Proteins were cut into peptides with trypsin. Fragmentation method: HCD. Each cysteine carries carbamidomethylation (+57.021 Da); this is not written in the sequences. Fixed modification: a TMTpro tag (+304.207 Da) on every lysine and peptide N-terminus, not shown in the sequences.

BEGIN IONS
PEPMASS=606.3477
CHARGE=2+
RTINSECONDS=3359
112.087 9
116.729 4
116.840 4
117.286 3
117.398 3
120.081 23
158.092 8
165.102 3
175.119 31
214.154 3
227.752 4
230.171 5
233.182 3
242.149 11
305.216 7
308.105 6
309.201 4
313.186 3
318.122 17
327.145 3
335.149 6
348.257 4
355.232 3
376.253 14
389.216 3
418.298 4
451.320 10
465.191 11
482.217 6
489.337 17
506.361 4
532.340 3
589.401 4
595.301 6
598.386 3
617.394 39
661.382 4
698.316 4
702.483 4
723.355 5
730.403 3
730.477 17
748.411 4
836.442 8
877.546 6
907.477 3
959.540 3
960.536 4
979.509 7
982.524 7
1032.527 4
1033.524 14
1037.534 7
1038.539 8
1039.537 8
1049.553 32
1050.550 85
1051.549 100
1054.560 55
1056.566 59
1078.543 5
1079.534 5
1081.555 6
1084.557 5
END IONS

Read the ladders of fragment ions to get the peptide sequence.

Charge 2+ and m/z 606.3477 put the neutral mass of the precursor at 1210.681 Da.

y ladder as read from the C-terminus, with water plus a proton (19.018) as the base:
y1 175.119: +156.101 = R
y2 335.149: +160.030 = C(+57.02)
y3 482.217: +147.068 = F
y4 595.301: +113.084 = L/I
y5 723.355: +128.054 = Q
y6 836.442: +113.087 = L/I
Going from the last y ion to the whole peptide (MH+): 375.25 = A with the terminal +304.21

b ions: N-terminus first, starting mass one proton (1.007):
b1 376.253: +375.246 = A with the terminal +304.21
b2 489.337: +113.084 = L/I
b3 617.394: +128.057 = Q
b4 730.477: +113.083 = L/I
b5 877.546: +147.069 = F
Difference between MH+ less water and the last b ion: 316.13 = perhaps C(+57.02) + R (order unknown)

ALQIFCR is the matched peptide, and its calculated mass is 1210.682 Da. Telling L from I takes more than these masses.

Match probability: 99%
Peaks accounted for: 175.119 -> y1, 335.149 -> y2, 482.217 -> y3, 595.301 -> y4, 723.355 -> y5, 836.442 -> y6, 376.253 -> b1, 489.337 -> b2, 617.394 -> b3, 730.477 -> b4, 877.546 -> b5, 158.092 -> y1-NH3, 318.122 -> y2-NH3, 465.191 -> y3-NH3, 348.257 -> a1, 589.401 -> a3, 702.483 -> a4, 355.232 -> int LQI, 389.216 -> int QIF, 112.087 -> R-NH3 immonium, 120.081 -> F immonium, 305.216 -> intact tag